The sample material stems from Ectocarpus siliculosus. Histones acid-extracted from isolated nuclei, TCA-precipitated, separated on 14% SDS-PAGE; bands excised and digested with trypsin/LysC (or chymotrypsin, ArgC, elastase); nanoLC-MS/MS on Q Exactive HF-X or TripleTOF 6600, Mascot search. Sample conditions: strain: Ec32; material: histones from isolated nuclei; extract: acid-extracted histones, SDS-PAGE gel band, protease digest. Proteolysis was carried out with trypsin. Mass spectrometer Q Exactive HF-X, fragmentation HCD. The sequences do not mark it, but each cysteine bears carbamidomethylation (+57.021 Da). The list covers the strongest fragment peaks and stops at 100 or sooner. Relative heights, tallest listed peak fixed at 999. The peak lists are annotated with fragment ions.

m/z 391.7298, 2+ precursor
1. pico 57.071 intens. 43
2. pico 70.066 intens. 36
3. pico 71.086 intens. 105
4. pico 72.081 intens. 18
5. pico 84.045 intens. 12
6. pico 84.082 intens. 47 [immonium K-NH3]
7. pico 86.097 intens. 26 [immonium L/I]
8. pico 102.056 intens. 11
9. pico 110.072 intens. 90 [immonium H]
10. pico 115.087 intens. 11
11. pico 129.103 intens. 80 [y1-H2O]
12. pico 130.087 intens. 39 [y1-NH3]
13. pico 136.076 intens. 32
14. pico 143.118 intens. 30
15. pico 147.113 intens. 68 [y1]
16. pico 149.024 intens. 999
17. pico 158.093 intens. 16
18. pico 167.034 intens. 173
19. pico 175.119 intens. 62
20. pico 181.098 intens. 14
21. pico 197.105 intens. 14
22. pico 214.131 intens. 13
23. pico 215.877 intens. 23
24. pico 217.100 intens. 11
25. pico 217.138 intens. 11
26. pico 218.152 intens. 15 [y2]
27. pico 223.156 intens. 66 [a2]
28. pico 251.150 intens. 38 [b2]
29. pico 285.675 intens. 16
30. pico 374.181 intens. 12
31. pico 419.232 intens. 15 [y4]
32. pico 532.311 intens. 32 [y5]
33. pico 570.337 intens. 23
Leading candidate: HIISNAK
Confidence in the match: secure, 98%
Alternatives: -
Mods: none; Precursor error: +0.5 ppm; Matched intensity: 23%; Backbone bonds with an ion: 4 of 6; From protein: Fimbrin (FIM1, D8LBI9); Position in protein: 394-400; Precursor neutral mass: 781.445 Da